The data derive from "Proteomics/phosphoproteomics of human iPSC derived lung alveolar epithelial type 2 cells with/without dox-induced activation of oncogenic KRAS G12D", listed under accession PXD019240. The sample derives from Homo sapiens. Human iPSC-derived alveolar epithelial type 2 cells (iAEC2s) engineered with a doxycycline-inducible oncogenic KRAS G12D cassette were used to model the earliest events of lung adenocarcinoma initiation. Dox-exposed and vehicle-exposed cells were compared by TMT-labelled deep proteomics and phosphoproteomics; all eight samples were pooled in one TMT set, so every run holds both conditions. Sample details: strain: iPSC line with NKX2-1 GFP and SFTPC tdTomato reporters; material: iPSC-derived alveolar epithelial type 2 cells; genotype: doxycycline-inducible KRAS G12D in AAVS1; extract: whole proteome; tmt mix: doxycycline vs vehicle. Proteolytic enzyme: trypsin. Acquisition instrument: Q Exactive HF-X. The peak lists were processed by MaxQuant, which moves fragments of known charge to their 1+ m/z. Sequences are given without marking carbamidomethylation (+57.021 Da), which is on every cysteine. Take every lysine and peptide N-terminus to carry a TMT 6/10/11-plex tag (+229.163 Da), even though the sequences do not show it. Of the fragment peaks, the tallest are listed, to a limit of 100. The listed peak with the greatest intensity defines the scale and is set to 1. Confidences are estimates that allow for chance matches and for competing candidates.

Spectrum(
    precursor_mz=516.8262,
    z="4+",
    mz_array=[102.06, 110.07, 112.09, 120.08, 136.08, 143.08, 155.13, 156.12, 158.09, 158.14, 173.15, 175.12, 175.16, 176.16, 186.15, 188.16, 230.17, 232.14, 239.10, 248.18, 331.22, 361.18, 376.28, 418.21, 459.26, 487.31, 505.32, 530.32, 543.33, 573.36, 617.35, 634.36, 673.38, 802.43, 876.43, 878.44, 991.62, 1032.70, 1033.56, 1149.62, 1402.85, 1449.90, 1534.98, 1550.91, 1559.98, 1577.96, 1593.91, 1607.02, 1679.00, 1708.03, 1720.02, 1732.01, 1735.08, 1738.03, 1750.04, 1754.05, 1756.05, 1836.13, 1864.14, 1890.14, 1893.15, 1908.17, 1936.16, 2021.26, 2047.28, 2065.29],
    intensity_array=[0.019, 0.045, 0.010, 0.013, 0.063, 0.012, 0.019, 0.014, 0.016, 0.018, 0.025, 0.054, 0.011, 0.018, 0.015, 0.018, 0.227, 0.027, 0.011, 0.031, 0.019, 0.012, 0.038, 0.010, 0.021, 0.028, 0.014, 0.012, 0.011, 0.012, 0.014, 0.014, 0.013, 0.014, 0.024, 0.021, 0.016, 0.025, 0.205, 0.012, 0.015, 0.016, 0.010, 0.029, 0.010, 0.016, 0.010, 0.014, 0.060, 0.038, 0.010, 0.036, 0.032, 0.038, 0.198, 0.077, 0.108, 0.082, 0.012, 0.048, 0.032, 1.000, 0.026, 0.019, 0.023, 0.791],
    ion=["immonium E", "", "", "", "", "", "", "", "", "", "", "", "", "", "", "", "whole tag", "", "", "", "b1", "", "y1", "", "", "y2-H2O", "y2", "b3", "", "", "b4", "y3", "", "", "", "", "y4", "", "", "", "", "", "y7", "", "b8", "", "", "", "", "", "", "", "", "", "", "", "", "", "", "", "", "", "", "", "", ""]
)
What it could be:
* TQASVKKEEK	90%
Chemical formula: C80[13C]16H166N18[15N]4O26; Theoretical neutral mass: 2063.2762 Da; Error: -0.2 ppm; Intensity explained: 11%; Bonds covered: 7 of 9; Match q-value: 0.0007; Protein: SAFB-like transcription modulator (SLTM, Q9NWH9); Protein positions: 495-504; Neutral mass: 2063.276 Da; Order taken from the database: Q2-A3, V5-K6